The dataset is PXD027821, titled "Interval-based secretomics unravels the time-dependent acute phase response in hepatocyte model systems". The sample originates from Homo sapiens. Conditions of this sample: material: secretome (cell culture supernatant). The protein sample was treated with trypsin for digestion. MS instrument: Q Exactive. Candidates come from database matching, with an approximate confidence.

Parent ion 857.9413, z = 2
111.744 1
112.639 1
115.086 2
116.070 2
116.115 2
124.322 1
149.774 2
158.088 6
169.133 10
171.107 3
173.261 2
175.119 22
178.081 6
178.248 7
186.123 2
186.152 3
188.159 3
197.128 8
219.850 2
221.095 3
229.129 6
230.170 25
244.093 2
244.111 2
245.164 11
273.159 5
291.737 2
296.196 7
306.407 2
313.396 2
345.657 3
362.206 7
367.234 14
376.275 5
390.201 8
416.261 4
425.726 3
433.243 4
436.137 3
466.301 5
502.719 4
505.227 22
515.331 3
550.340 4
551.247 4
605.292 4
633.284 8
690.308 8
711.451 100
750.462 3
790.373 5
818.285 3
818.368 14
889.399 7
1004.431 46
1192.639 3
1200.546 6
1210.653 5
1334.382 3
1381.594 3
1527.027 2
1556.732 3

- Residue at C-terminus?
  Arginine (R)

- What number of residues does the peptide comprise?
  The peptide has 14 residues.

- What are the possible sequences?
  [+229.1629]-C[+57.0215]DQGQADPVVAVAR
Assignment confidence: secure, 99%

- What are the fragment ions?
  internal-PV-CO (169.133) | y1+ (175.119) | internal-PV (197.128) | y2-NH3+ (229.129) | intact tag (230.170) | internal-DQ (244.093) | internal-PVV (296.196) | a1+ (362.206) | internal-PVVA (367.234) | b1+ (390.201) | y4+ (416.261) | internal-PVVAV (466.301) | b2+ (505.227) | y5+ (515.331) | a3+ (605.292) | b3+ (633.284) | b4+ (690.308) | y7+ (711.451) | a5+ (790.373) | b5+ (818.368) | b6+ (889.399) | b7+ (1004.431) | y12-H2O+ (1192.639) | b9+ (1200.546) | y12+ (1210.653)